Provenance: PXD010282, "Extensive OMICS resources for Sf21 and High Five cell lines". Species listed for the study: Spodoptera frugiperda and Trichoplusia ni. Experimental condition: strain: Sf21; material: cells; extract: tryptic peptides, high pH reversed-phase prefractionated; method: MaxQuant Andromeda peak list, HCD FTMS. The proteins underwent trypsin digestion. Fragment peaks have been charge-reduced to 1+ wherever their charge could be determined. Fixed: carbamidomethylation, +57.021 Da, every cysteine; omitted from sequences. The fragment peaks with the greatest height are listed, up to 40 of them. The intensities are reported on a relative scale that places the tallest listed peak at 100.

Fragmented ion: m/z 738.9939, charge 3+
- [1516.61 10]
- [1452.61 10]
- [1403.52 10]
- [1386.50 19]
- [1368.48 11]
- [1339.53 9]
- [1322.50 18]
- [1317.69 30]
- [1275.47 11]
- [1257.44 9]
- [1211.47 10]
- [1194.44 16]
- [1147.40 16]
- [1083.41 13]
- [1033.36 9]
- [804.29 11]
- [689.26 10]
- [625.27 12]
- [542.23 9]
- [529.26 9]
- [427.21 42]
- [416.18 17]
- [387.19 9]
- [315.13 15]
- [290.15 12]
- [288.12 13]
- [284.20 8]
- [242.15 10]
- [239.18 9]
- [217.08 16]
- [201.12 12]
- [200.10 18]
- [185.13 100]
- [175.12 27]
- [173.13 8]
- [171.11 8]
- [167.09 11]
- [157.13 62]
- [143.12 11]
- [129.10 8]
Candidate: IAVTDAQLQQNNDDM[+15.9949]DHDR (prob. 0.99)
Chemical formula: C87H139N29O37S | Calculated monoisotopic mass: 2213.9607 Da | Source protein: E1 ubiquitin-activating enzyme (LOC118269427, A0A2H1X2R9) | Position in protein: 795-813 | Species: Spodoptera frugiperda | Precursor neutral mass: 2213.960 Da | Stretches of unproven order: I1-A2, T4-Q7, N12-D13
Assigned peaks:
- [1516.61 10] y12
- [1452.61 10] y12-CH4SO
- [1403.52 10] y11
- [1386.50 19] y11-NH3
- [1368.48 11] none
- [1339.53 9] y11-CH4SO
- [1322.50 18] none
- [1317.69 30] none
- [1275.47 11] y10
- [1257.44 9] none
- [1211.47 10] y10-CH4SO
- [1194.44 16] none
- [1147.40 16] y9
- [1083.41 13] y9-CH4SO
- [1033.36 9] y8
- [804.29 11] y6
- [689.26 10] y5
- [625.27 12] y5-CH4SO
- [542.23 9] y4
- [529.26 9] none
- [427.21 42] y3
- [416.18 17] TDAQ internal
- [387.19 9] AVTD internal
- [315.13 15] DAQ internal
- [290.15 12] y2
- [288.12 13] TDA internal
- [284.20 8] b3
- [242.15 10] QL internal
- [239.18 9] none
- [217.08 16] TD internal
- [201.12 12] VT internal
- [200.10 18] AQ internal
- [185.13 100] b2
- [175.12 27] y1
- [173.13 8] VT-CO internal
- [171.11 8] AV internal
- [167.09 11] none
- [157.13 62] a2
- [143.12 11] AV-CO internal
- [129.10 8] none